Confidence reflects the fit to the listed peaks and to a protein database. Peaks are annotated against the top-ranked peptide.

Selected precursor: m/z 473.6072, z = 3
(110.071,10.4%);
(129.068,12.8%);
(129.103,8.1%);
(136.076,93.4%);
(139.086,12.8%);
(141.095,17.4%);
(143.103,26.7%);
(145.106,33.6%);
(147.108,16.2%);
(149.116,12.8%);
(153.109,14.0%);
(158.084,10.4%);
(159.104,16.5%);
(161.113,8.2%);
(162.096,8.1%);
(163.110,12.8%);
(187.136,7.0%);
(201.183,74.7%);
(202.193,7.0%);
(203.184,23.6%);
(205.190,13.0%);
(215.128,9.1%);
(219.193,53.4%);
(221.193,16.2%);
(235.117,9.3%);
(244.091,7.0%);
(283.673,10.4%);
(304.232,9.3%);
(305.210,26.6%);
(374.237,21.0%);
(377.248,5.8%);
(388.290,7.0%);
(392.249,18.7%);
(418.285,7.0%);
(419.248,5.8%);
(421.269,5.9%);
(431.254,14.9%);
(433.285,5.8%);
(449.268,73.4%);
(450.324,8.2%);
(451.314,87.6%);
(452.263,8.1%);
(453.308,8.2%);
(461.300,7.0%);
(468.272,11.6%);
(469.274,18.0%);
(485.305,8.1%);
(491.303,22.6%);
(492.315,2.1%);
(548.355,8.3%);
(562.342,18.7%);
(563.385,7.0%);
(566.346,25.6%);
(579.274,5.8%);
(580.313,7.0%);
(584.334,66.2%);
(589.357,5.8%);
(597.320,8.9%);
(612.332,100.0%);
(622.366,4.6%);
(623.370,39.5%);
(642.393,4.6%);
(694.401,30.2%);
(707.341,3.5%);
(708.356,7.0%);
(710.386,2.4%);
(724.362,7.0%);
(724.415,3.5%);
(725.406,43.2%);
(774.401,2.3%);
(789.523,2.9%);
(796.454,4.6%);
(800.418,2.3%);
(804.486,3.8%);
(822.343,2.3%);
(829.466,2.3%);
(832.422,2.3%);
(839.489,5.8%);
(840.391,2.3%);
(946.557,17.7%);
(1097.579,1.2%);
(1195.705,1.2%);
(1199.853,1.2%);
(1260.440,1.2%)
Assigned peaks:
| m/z | ion |
|---|---|
| 451.314 | y1 +K(itraq8) |
| 566.346 | y2 +D |
| 283.673 | y2++ |
| 623.370 | y3 +G |
| 694.401 | y4 +A |
| 392.249 | b1 +(itraq8)-S |
| 449.268 | b2 +G |
| 612.332 | b3 +Y |
| 725.406 | b4 +L |
| 796.454 | b5 +A |
| 431.254 | b2-H2O |
| 421.269 | a2 |
| 584.334 | a3 |
| 129.068 | internal-AG |
| 244.091 | internal-AGD |
| 136.076 | imm. Y |
Top hit: (itraq8)-SGYLAGDK(itraq8)
Certainty: 99%
PTMs: an iTRAQ 8-plex tag on the N-terminus and an iTRAQ 8-plex tag on K8
Theoretical neutral mass: 1417.8027 Da
Precursor error: -2.0 ppm
Matched intensity: 46%
Bonds covered: 7 of 7
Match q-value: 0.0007
From protein: Moesin (MSN, P26038)
Protein positions: 144-151
Organism: Homo sapiens
Measured neutral mass: 1417.800 Da
Residues whose order the peaks leave open: none

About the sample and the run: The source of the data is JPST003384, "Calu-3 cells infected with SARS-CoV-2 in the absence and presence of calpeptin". Sample source (organism): Homo sapiens. Experimental condition: strain: Calu-3; material: cells. Digested with trypsin. For these measurements the instrument was TripleTOF 5600.